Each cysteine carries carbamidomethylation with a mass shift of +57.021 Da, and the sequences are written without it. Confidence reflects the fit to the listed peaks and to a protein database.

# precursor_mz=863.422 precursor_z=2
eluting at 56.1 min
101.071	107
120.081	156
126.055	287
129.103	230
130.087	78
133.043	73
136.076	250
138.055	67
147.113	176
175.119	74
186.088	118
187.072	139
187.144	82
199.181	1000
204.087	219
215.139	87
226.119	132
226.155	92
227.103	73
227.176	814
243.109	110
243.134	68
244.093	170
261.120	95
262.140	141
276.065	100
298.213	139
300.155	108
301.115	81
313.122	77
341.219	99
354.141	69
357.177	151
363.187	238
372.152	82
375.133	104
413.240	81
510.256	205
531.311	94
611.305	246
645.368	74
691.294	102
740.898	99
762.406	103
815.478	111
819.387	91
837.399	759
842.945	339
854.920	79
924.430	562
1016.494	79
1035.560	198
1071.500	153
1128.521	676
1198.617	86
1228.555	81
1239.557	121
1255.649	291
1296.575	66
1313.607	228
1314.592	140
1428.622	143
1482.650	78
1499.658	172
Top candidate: LLADGQGFSPETFTDK [0.99]
Modified residues: none
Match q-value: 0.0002
From protein: Calnexin-like (LOC116292589, A0A6P8HHA9)
Residues: 183-198
Peaks accounted for:
immonium Q 101.071
immonium F 120.081
y1-H2O+ 129.103
y1-NH3+ 130.087
y1+ 147.113
internal GQ 186.088
internal AD 187.072
a2+ 199.181
internal PE 227.103
b2+ 227.176
internal GQG 243.109
internal ADG 244.093
y2+ 262.140
b3+ 298.213
internal LAD 300.155
internal DGQ 301.115
internal LADG 357.177
y3+ 363.187
internal ADGQ 372.152
b4+ 413.240
y4+ 510.256
y5+ 611.305
internal PETFTD 691.294
y7-H2O+ 819.387
y7+ 837.399
y8+ 924.430
y9+ 1071.500
y10+ 1128.521
y11-NH3+ 1239.557
y12-NH3+ 1296.575
y12+ 1313.607
y13+ 1428.622
y14-NH3+ 1482.650
y14+ 1499.658

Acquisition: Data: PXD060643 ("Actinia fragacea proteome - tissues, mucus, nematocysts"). The sample was prepared from Actinia fragacea. The sample: extract: SDT buffer protein extract, trypsin digest. The peptides result from digestion with trypsin. The measurements used Q Exactive HF as the mass spectrometer and HCD for fragmentation.